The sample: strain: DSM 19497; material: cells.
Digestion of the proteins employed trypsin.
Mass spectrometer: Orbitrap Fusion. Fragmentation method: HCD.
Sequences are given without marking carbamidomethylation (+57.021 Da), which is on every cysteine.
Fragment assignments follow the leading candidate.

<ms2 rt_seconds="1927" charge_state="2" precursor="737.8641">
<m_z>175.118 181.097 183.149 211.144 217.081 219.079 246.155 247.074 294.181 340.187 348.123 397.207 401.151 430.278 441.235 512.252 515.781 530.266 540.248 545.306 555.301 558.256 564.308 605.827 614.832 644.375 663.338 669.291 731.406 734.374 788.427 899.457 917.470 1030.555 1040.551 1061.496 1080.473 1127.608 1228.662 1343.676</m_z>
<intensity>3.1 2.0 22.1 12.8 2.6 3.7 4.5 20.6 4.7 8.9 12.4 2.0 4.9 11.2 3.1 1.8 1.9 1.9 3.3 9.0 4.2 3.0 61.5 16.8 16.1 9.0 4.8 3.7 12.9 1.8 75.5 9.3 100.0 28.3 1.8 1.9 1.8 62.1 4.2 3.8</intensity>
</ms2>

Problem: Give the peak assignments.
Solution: y(1) (175.12) | y(2) (246.16) | y(4) (430.28) | y(5) (545.31) | y(6) (644.38) | y(7) (731.41) | y(8) (788.43) | y(9) (917.47) | y(10) (1030.56) | y(10) 2+ (515.78) | y(11) (1127.61) | y(11) 2+ (564.31) | y(12) (1228.66) | y(12) 2+ (614.83) | y(13) (1343.68) | b(2) (247.07) | b(3) (348.12) | b(5) (558.26) | y(9)-H2O (899.46) | y(11)-H2O 2+ (555.30) | y(12)-H2O 2+ (605.83) | y(13)-H2O 2+ (663.34) | b(5)-H2O (540.25) | b(6)-H2O (669.29) | a(2) (219.08) | a(5) (530.27) | internal PI-CO (183.15) | internal PI (211.14) | internal DT (217.08) | internal PIE (340.19) | internal PIEG (397.21) | internal TPIE (441.24)

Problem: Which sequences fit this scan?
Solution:
#1 MDTPIEGSVDAIAR	very high, 99%